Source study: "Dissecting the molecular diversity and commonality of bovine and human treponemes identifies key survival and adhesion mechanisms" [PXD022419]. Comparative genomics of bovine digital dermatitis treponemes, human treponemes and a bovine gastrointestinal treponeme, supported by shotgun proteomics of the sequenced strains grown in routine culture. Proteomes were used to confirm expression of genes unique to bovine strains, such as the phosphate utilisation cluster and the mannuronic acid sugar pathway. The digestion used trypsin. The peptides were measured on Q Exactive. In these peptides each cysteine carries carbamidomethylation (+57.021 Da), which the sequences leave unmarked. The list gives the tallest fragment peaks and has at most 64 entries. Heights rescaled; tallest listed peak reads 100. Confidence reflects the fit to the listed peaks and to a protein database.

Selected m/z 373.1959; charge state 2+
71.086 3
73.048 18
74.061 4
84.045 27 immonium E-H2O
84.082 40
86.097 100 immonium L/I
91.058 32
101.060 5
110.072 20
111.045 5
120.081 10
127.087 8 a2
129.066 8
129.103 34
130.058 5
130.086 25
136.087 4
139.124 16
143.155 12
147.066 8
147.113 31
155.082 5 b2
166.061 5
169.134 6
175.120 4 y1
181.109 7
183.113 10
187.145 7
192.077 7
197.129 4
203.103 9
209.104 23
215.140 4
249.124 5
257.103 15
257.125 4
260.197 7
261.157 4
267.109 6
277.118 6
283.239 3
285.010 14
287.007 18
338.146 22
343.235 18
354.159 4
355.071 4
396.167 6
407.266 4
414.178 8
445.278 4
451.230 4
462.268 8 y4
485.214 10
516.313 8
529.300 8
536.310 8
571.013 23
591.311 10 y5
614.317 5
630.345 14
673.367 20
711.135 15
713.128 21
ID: GPESSLR 90%
Error: +0.8 ppm
Bonds covered: 3 of 6
Protein: Peptidase M16 (FUT82_13050, A0A0B7GR12)
Residues: 416-422
Order not fixed by the main ion series: G1-P2, S4-L6